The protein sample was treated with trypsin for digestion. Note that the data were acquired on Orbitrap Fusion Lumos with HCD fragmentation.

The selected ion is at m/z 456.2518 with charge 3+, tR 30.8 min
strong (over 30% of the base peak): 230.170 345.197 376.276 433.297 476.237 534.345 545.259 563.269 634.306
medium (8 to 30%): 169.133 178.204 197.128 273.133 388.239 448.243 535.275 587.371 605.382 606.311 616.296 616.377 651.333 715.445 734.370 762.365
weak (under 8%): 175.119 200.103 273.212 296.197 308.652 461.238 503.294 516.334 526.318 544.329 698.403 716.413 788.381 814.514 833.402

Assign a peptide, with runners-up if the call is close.
(tmt)-DMSAQATGK(tmt) 99%

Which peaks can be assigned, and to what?
563.27 (b3); 433.30 (y2); 545.26 (b3-18); 634.31 (b4); 534.35 (y3); 376.28 (y1); 476.24 (b2); 230.17 (cleaved tag); 345.20 (b1); 605.38 (y4); 606.31 (a4); 762.37 (b5); 535.28 (a3); 587.37 (y4-18); 448.24 (a2); 734.37 (a5); 616.30 (b4-18); 716.41 (y5-17); 516.33 (y3-18); 833.40 (b6); 200.10 (AQ internal)

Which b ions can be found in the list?
b1, b2, b3, b4, b5 and b6.

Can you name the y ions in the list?
y1, y2, y3 and y4.